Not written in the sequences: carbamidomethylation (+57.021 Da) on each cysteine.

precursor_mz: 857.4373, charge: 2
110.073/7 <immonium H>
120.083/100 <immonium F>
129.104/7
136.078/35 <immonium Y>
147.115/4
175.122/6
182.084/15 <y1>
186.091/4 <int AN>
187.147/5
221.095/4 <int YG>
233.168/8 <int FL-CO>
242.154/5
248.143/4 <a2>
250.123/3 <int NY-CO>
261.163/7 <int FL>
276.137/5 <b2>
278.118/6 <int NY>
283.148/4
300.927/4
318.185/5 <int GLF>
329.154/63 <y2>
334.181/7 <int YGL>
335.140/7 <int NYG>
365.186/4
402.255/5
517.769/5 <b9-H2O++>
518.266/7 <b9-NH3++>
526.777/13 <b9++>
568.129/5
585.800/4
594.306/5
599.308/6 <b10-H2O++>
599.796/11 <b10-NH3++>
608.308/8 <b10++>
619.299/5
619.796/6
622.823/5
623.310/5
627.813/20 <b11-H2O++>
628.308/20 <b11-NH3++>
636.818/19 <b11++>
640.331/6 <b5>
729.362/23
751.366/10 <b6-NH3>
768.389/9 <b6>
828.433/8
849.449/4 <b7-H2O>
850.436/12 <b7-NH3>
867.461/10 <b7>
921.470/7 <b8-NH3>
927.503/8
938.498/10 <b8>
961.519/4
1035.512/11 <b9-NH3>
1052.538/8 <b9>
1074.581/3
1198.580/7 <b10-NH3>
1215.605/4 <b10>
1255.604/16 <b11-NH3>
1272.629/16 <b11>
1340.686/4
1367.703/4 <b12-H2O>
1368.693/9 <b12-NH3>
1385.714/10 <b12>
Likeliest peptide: QFLNHQVANYGLFY
P(correct): 0.99
Other contenders: nothing close
Monoisotopic mass: 1712.8311 Da; Error: +16.9 ppm; Share of listed intensity explained: 81%; Bond coverage: 10 of 13; Neutral mass: 1712.860 Da; Termini: one end was not made by the enzyme; Residues the ladder does not order: Q1-F2, L3-H5

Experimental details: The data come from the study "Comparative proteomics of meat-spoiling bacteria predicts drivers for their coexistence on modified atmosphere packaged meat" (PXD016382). Proteins were proteolysed with trypsin. Instrument used: Q Exactive HF-X. Fragmentation used: HCD.